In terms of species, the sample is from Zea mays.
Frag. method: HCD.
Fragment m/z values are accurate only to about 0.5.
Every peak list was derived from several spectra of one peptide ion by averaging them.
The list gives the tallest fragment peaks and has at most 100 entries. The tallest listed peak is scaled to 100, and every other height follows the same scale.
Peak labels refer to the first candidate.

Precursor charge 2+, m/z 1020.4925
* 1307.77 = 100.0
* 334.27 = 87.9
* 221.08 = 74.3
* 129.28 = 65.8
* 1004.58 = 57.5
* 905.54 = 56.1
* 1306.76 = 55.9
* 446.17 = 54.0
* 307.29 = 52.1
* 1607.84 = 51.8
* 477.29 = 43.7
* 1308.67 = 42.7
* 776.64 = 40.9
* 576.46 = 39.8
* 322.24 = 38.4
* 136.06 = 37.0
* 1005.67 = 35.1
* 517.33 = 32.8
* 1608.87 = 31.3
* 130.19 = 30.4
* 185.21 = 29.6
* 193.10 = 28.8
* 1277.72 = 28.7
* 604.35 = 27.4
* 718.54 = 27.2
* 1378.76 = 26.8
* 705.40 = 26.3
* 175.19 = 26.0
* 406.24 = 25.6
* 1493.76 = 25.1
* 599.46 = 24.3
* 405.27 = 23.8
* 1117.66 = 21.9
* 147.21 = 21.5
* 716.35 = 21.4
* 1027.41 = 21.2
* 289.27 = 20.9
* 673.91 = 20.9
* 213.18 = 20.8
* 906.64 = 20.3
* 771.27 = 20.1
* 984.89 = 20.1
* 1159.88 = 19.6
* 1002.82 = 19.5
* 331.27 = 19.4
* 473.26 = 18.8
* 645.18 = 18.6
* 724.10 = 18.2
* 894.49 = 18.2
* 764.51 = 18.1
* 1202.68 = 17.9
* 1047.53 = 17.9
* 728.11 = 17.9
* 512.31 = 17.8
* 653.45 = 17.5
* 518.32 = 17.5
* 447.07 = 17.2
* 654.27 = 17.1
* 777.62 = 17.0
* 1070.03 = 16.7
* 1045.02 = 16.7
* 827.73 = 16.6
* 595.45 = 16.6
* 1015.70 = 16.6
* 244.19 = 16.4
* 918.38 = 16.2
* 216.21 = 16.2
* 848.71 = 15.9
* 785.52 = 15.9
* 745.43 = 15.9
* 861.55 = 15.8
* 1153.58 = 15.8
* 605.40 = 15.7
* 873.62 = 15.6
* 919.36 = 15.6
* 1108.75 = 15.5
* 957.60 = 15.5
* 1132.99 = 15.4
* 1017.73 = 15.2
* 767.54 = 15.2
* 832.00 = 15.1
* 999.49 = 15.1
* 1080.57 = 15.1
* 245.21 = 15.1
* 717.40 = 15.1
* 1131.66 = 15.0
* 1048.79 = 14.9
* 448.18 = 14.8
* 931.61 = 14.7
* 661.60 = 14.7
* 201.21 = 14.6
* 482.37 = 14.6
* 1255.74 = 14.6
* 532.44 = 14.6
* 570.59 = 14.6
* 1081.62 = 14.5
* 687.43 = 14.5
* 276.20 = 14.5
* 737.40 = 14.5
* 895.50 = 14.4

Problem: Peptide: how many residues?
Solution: 18 residues long.

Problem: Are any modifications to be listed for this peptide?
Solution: Modified: yes (carbamidomethylation on C8 and carbamidomethylation on C17).

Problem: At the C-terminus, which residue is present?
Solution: K (lysine).

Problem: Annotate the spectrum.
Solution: y1 (147.21), y2 (307.29), y3 (406.24), y4 (477.29), y5 (576.46), y6 (705.40), y7 (776.64), y8 (905.54), y9 (1004.58), y11 (1277.72), y12 (1378.76), y13 (1493.76), y14 (1607.84), b2 (221.08), b3 (334.27), y1-H2O (129.28), y2-H2O (289.27), y6-H2O (687.43), b7-H2O (745.43), a2 (193.10), a4 (405.27), y10 or b10-H2O (1117.66), imm Y (136.06), y7+i (777.62), y8+i (906.64), y9+i (1005.67), y14+i (1608.87)

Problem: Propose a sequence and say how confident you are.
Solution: GYLVNDTC(cam)IVEAEVAVC(cam)K
Assignment confidence: 0.99
Next best: none close

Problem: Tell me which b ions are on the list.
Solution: b2 and b3.

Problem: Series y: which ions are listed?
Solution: y1, y2, y3, y4, y5, y6, y7, y8, y9, y11, y12, y13 and y14.